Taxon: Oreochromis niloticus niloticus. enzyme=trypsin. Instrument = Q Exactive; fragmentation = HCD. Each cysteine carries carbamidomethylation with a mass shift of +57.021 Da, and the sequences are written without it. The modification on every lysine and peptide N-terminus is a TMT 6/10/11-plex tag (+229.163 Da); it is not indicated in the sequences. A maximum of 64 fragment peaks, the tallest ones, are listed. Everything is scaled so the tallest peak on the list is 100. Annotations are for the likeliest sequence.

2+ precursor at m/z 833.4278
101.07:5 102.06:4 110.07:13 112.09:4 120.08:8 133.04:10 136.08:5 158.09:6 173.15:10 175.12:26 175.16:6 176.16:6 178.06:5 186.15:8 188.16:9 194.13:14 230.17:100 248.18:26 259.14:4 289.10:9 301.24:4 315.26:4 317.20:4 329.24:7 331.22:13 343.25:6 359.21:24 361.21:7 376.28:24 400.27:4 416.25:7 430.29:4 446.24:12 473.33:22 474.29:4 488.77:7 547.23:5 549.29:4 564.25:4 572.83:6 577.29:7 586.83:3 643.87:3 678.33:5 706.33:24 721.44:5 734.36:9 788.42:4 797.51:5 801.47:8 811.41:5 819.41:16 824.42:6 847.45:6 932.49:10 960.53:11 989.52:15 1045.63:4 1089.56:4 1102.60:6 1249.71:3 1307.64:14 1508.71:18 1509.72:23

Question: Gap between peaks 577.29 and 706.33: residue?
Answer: The gap comes to 129.04. The residue that fits is glutamate (E), residue mass 129.04.

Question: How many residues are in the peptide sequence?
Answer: 12 residues in total.

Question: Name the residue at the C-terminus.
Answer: Arginine [R].

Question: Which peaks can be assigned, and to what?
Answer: 101.07 imm. Q, 102.06 imm. E, 112.09 imm. R-17, 133.04 imm. C(cam), 158.09 y1-17, 175.12 y1, 230.17 tag ion, 259.14 y2-17, 331.22 a1, 359.21 b1, 446.24 b2, 547.23 y4-17, 549.29 a3, 564.25 y4, 577.29 b3, 678.33 a4, 706.33 b4, 734.36 y6, 819.41 b5, 824.42 precursor-18^2, 847.45 y7, 932.49 b6, 960.53 y8, 989.52 b7, 1089.56 y9, 1102.60 b8, 1307.64 y11

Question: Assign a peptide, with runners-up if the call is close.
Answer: ESMELLGICQTR
Match probability: 0.99

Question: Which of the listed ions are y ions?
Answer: y1, y4, y6, y7, y8, y9 and y11.

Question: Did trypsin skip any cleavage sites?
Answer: None were missed.